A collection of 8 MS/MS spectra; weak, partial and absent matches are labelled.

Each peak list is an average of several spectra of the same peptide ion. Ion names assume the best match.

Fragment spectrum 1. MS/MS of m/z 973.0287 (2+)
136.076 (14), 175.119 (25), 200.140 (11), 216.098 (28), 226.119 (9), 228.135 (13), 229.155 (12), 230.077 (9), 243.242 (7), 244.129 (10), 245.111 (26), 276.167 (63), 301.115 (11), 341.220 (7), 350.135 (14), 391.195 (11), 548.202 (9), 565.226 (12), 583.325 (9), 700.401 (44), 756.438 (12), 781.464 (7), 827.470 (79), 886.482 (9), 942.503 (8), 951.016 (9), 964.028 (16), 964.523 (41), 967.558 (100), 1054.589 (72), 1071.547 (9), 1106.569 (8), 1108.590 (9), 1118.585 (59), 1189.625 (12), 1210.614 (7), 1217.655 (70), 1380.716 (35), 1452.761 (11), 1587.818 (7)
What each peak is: 827.470: y8, 1118.585: b9, 700.401: b6-18, 964.523: parent-17(2+), 175.119: y1, 964.028: parent-18(2+), 136.076: immonium Y, 228.135: b2, 756.438: y7, 1189.625: b10, 200.140: a2, 1071.547: y10, 942.503: y9, 1587.818: y14-17, 1210.614: y11-17, 341.220: b3
Candidates, best first:
1. NLLTYLREDAPQVVSAR (prob. 0.90)
Bonds covered: 7 of 16

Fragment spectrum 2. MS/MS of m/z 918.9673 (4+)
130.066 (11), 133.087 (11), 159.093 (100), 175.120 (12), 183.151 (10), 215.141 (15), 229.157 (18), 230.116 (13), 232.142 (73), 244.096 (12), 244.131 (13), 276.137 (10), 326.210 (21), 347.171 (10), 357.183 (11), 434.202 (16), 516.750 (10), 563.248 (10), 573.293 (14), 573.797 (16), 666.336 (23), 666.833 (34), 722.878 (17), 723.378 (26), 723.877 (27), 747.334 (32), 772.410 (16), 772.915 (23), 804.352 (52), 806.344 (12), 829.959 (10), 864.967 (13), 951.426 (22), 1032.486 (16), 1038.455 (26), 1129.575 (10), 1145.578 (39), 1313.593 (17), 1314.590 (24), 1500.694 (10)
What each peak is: 159.093: immonium W, 232.142: y2, 804.352: y8, 747.334: y7, 1038.455: y10, 1314.590: y12+i, 951.426: y9, 1313.593: y12, 434.202: y4, 175.120: y1, 347.171: y3, 276.137: int. FQ, 563.248: y5
Candidates, best first:
1. M[+15.9949]SDM[+15.9949]AKNLILWLVIAVVLMSVFQSFGPSESN[+0.9840]GR (prob. 0.40)
2. M[+15.9949]SDMAKNLILWLVIAVVLM[+15.9949]SVFQSFGPSESN[+0.9840]GR (prob. 0.30)
3. MSDM[+15.9949]AKNLILWLVIAVVLM[+15.9949]SVFQSFGPSESN[+0.9840]GR (prob. 0.15)
The site of the modification is ambiguous.

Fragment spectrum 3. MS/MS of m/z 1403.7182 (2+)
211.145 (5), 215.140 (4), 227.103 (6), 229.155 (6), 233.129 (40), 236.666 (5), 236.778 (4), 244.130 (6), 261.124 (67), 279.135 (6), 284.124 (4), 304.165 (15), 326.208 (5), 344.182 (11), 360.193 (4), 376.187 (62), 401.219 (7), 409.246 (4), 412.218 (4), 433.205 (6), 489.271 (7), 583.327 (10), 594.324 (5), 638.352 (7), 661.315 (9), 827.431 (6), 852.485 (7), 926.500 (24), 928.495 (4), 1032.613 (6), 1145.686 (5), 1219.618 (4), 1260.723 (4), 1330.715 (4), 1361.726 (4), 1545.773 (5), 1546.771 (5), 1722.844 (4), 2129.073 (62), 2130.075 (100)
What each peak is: 2130.075: y19, 2129.073: b20-17, 304.165: y2, 661.315: y5, 433.205: y3, 1546.771: y13+i, 1545.773: y13
Candidates, best first:
1. NIHPSKVVN[+0.9840]VGDVVEVMVLDIDEER (prob. 0.35)
2. N[+0.9840]IHPSKVVNVGDVVEVMVLDIDEER (prob. 0.25)
3. another sequence or form (prob. 0.40)
The site of the modification is ambiguous.

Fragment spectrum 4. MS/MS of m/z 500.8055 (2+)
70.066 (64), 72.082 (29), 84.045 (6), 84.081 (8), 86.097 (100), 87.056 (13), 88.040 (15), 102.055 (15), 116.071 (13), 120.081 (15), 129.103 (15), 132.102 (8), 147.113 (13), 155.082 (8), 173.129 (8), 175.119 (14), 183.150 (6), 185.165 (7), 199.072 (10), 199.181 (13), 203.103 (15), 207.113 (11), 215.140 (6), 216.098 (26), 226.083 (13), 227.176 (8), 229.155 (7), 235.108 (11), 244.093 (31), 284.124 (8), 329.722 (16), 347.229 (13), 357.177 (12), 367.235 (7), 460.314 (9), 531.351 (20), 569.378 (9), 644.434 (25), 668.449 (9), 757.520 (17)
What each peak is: 86.097: immonium L/I, 244.093: b2, 216.098: a2, 644.434: y6, 531.351: y5, 757.520: y7, 129.103: y1-18, 102.055: immonium E, 347.229: y3, 199.181: int. LL-28, 147.113: y1, 87.056: a1, 226.083: b2-18, 357.177: b3, 460.314: y4, 84.081: immonium K-17, 227.176: int. LL, 84.045: immonium E-18
Candidates, best first:
1. NELLALSLK (prob. 0.99)
Bonds covered: 6 of 8

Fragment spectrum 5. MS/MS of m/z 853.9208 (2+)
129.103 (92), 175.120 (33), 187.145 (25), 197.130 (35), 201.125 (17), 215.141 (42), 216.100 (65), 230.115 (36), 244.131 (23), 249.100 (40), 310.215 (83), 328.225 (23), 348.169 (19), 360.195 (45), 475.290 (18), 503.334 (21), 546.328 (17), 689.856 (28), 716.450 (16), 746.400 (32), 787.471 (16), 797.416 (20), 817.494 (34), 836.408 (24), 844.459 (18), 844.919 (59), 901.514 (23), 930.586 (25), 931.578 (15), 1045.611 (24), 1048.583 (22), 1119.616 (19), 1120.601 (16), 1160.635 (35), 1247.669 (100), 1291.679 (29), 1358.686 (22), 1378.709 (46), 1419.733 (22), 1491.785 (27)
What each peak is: 129.103: y1-18, 844.919: parent-18(2+), 1291.679: y14, 901.514: y10, 1048.583: y11, 1419.733: y16, 1119.616: y12, 475.290: y5, 546.328: y6, 201.125: y2-17, 787.471: y9, 1120.601: y12+i
Candidates, best first:
1. N[+0.9840]TAGAGDAFNGALASGLAK (prob. 0.90)
Bonds covered: 8 of 18

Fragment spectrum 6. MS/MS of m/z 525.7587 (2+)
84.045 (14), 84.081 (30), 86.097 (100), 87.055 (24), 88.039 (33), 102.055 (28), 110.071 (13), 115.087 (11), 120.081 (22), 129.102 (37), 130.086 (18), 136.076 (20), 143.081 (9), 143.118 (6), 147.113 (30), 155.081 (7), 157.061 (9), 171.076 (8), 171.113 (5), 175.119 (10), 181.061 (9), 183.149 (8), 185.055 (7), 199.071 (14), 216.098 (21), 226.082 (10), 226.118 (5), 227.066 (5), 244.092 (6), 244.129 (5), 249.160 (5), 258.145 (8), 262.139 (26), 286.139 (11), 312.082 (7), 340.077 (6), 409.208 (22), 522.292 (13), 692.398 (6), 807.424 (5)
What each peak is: 86.097: immonium L/I, 129.102: y1-18, 88.039: immonium D, 147.113: y1, 84.081: immonium K-17, 102.055: immonium E, 262.139: y2, 87.055: a1, 120.081: immonium F, 409.208: y3, 216.098: a2, 130.086: y1-17, 84.045: immonium E-18, 522.292: y4, 286.139: int. N[+0.9840]GL, 226.082: b2-18, 143.118: int. GL-28, 692.398: y6, 244.092: b2, 807.424: y7, 244.129: y2-18, 171.113: int. GL, 227.066: b2-17
Candidates, best first:
1. NEN[+0.9840]GLLFDK (prob. 0.99)
Bonds covered: 6 of 8

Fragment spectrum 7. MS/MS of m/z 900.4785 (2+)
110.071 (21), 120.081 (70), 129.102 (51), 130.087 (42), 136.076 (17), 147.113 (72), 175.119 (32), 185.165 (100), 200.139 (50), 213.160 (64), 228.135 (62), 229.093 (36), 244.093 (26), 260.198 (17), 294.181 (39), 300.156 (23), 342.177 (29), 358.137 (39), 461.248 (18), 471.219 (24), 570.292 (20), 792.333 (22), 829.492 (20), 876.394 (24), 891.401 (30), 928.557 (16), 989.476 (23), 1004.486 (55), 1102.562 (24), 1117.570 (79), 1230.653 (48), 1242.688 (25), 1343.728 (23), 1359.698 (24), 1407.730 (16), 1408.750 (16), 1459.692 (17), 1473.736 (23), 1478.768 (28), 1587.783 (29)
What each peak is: 175.119: y1, 1242.688: y13, 1343.728: y14, 829.492: y9, 461.248: y5, 928.557: y10
Candidates, best first:
1. N[+0.9840]IN[+0.9840]LTAQDVVVGIAASGR (prob. 0.90)
Bonds covered: 6 of 17; Protein: N-acetylmuramic acid 6-phosphate etherase (murQ, P76535); Position in protein: 126-143; Protein's organism: Escherichia coli

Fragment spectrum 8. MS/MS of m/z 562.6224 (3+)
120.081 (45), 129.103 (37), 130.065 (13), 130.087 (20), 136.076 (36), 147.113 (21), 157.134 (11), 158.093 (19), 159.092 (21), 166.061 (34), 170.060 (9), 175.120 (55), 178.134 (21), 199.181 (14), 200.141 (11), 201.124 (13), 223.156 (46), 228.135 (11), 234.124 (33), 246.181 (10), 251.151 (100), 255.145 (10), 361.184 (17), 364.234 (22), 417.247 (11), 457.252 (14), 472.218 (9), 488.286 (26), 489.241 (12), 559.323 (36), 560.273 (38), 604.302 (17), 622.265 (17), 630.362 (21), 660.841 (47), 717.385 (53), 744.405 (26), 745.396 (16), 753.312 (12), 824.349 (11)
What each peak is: 175.120: y1, 559.323: y5, 744.405: y7, 488.286: y4, 630.362: y6, 158.093: y1-17, 745.396: y7+i, 417.247: y3
Candidates, best first:
1. N[+0.9840]DIAM[+15.9949]GPLINAAALER (prob. 0.65)
2. NDIAM[+15.9949]GPLIN[+0.9840]AAALER (prob. 0.25)
The site of the modification is ambiguous.
Protein: Lactaldehyde dehydrogenase (aldA, P25553); Position in protein: 321-336; Protein's organism: Escherichia coli

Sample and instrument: Species sampled: Escherichia coli. Fragment ions were generated by HCD.